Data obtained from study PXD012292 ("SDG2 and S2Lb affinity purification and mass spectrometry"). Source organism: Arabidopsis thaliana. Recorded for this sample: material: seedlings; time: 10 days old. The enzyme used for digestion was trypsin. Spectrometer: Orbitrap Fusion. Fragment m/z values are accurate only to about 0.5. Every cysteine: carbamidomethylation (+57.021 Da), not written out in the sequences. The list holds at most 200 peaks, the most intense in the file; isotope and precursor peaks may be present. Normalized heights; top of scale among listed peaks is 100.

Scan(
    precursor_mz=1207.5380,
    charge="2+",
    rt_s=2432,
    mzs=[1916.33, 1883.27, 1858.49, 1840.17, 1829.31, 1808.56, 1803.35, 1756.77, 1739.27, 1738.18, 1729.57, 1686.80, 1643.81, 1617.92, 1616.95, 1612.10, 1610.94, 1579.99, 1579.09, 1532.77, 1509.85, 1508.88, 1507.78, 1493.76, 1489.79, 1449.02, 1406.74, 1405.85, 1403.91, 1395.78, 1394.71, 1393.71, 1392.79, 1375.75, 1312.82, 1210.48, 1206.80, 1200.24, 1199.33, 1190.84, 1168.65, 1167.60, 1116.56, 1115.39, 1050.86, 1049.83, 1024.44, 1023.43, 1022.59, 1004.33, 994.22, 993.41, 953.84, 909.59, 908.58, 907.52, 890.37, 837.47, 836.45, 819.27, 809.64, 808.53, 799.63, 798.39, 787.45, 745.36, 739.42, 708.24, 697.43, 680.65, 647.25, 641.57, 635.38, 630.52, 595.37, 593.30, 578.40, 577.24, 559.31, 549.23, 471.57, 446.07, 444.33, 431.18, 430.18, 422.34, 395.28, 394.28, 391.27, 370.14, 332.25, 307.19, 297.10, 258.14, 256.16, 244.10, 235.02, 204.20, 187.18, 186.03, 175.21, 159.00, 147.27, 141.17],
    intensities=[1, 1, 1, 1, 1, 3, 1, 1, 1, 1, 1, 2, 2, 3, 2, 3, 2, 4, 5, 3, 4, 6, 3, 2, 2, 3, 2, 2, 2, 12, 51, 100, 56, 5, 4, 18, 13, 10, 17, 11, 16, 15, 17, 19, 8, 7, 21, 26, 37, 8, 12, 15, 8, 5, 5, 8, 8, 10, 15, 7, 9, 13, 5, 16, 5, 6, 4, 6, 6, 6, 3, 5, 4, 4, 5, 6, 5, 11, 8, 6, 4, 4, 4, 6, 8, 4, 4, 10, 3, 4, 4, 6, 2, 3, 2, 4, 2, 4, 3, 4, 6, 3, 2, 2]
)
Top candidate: SVQDFCVADPKGPQSPSGYSCK 99%
Calculated mass: 2413.0678 Da
Precursor mass error: -2.6 ppm
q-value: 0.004
Neutral mass: 2413.061 Da
Termini: one end was not made by the enzyme
Peak labels: y1 (147.27); y2 (307.19); y3 (394.28); y7 (798.39); y11 (1167.60); y13 (1392.79); y14 (1507.78); y18++ (993.41); b2 (187.18); b4 (430.18); b5 (577.24); b7 (836.45); b8 (907.52); b9 (1022.59); y13-NH3 (1375.75); y14-H2O (1489.79); b5-H2O (559.31); b7-NH3 (819.27); b8-NH3 (890.37); a7 (808.53); y3 isotope (395.28); b5 isotope (578.40); b7 isotope (837.47); b8 isotope (908.58); b9 isotope (1023.43)